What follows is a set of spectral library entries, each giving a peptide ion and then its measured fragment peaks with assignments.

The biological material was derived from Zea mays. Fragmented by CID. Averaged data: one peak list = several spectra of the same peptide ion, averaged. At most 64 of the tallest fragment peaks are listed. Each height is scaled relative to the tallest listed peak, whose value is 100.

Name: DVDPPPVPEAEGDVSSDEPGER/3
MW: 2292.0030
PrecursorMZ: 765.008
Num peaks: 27
330.123 12 b3
363.234 8
392.228 10
427.173 18 b4
458.229 35 y4
524.230 9 b5
587.266 33 y5
599.223 25 int(PEAEGD)
688.356 16
691.347 22
702.300 27 y6
720.344 50 b7
787.823 23
789.327 52 y7
817.395 13 b8
876.356 100 y8
893.388 6
933.906 22 y18++
938.508 15
975.420 12 y9
982.435 19 y19++
990.436 19
991.458 11
1040.449 10
1090.443 13 y10
1105.474 6
1147.469 11 y11
Certainty: 0.99

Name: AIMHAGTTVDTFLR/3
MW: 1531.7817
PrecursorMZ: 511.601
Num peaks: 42
269.101 4 int(MH)
271.172 3 y2-NH3
288.197 4 y2
340.136 3 int(MHA)
346.133 3
425.226 3 a4
435.264 17 y3
453.220 7 b4
480.195 4
496.262 2 y9-H2O++
518.300 3 y4-H2O
524.257 11 b5
536.310 37 y4
563.231 4
571.253 2
581.240 5
581.275 7 b6
609.305 4 y11++
633.325 16 y5-H2O
638.297 4
651.336 100 y5
654.335 4 a7
664.312 14 b7-H2O
674.828 4 y12++
675.327 4 y12++ 13C
682.322 18 b7
694.324 3
721.334 5
732.393 6 y6-H2O
739.345 7
747.349 16
750.403 20 y6
755.375 3 a8
765.360 34 b8-H2O
783.370 25 b8
813.344 4
851.452 5 y7
864.429 4 b9-H2O
882.434 3 b9
997.461 3 b10
1009.519 3 y9
1080.553 4 y10
Certainty: 0.99

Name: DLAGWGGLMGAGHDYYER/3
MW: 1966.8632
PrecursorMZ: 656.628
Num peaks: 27
201.120 19 a2
229.113 13 b2
300.149 11 b3
357.170 11 b4
358.146 4 int(GWGG)
441.206 5
443.232 6
467.218 5 y3
497.243 5
514.268 6
515.253 14 a5
532.222 7
534.222 10 y9++
543.249 8 b5
599.742 18 y10++
630.279 12 y4
684.793 24 y12++
713.304 100 y13++
745.304 13 y5
806.342 32 y14++
834.853 77 y15++
870.372 73 y16++
882.363 12 y6
939.383 22 y7
1010.420 9 y8
1067.442 30 y9
1198.481 14 y10
Certainty: 0.99